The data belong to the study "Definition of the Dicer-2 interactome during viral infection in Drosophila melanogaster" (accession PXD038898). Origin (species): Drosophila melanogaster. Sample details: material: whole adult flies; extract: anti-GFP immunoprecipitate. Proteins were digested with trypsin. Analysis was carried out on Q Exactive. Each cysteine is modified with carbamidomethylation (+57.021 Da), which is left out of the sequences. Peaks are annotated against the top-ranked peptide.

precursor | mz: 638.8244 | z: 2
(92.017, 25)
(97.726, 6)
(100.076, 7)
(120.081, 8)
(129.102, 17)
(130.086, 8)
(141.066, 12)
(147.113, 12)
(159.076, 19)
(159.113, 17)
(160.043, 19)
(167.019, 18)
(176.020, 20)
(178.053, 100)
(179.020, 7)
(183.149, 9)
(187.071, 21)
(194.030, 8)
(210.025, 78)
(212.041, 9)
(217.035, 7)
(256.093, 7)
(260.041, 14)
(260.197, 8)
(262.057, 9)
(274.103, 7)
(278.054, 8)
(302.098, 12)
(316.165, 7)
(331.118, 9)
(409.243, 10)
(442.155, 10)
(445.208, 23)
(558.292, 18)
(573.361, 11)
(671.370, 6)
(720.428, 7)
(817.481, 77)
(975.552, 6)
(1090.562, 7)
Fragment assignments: 120.081 -> immonium F, 129.102 -> y1-H2O, 130.086 -> y1-NH3, 147.113 -> y1, 159.076 -> a2, 187.071 -> b2, 260.197 -> y2, 274.103 -> a3, 302.098 -> b3, 316.165 -> internal PFA, 409.243 -> y7^2, 442.155 -> b5-H2O, 445.208 -> internal PFAE, 558.292 -> internal PFAEI, 573.361 -> y5, 720.428 -> y6, 817.481 -> y7, 975.552 -> y9
Sequence: ADDGTPFAEILK, probability 99%
Mods: none; Elemental formula: C57H89N13O20; Calculated mass: 1275.6347 Da; Precursor mass error: -0.3 ppm; Explained intensity: 41%; Cleavages seen: 7 of 11; Order not fixed by the main ion series: A1-D2, G4-T5, A8-I10